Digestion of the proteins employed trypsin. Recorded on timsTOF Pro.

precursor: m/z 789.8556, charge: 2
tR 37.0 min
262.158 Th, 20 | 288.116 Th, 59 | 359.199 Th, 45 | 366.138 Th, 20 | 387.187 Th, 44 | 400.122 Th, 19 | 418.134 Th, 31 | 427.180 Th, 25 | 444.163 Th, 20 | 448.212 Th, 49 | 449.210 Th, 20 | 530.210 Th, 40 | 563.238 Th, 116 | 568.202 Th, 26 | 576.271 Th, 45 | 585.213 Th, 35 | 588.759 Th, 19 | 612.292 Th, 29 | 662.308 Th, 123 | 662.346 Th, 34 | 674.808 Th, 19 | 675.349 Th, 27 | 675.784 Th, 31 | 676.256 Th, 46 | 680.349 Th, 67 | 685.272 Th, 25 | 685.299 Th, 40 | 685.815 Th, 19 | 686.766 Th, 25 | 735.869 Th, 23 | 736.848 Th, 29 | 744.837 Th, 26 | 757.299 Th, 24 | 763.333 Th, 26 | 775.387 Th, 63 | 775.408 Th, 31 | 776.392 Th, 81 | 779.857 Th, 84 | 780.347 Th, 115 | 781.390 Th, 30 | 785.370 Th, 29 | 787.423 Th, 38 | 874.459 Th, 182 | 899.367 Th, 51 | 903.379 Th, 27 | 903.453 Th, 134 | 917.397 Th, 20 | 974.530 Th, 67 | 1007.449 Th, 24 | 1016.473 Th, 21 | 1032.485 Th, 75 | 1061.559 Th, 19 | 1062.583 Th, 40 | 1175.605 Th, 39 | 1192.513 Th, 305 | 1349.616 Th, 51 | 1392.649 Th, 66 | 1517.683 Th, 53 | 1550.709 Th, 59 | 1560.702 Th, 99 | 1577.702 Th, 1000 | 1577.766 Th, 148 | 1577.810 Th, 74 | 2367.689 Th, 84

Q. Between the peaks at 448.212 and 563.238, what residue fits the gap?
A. The peaks are 115.026 apart, matching aspartate (D) with residue mass 115.027.

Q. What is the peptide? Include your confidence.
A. TEGVC(+57.02)EQLVDSDAR
Assignment confidence: 0.99

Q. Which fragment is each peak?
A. y4 = 448.212, y5 = 563.238, y6 = 662.308, y7 = 775.387, y8 = 903.453, y9 = 1032.485, y10 = 1192.513, y12++ = 674.808, b3 = 288.116, b4 = 387.187, b6 = 676.256, b8 = 917.397, b9 = 1016.473, int(C(+57.02)EQ) = 418.134

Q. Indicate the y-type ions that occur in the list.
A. y4, y5, y6, y7, y8, y9, y10 and y12.